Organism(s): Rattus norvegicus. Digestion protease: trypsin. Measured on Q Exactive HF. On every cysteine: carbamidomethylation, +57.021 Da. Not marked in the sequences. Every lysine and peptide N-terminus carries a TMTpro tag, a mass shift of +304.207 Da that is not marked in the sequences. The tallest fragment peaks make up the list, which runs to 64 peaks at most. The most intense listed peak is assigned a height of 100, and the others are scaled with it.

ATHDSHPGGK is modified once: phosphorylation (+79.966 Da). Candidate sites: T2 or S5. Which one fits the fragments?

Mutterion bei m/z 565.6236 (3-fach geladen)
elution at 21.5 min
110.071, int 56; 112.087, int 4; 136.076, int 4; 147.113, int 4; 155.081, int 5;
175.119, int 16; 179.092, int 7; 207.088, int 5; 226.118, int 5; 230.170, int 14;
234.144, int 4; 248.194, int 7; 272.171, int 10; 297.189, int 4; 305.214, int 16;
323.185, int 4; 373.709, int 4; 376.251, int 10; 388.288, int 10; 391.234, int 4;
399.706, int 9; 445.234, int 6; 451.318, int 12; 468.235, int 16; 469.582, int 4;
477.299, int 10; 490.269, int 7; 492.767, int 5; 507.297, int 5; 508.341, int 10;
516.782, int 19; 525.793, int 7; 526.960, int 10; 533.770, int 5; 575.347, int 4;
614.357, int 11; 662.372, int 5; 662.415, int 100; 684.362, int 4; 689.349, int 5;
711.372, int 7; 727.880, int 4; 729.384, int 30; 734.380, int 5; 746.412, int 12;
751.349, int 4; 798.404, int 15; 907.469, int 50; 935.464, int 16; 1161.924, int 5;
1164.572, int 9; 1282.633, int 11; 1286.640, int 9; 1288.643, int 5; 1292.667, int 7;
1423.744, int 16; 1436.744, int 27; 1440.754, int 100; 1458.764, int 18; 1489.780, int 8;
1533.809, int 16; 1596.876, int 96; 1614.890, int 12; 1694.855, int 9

What is seen for b2 at 477.299, b3 at 614.357 and b4 at 729.384 fits S5 and does not fit T2. The modification is on S5: ATHDS[Phospho]HPGGK.

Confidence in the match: 0.99
Fragment assignments: 110.071 is immonium H; 305.214 is whole tag; 376.251 is b1; 399.706 is b5-H3PO4++; 451.318 is y1; 468.235 is b6-H3PO4++; 477.299 is b2; 508.341 is y2; 614.357 is b3; 662.415 is y4; 711.372 is b4-H2O; 729.384 is b4; 798.404 is b5-H3PO4; 935.464 is b6-H3PO4; 1694.855 is precursor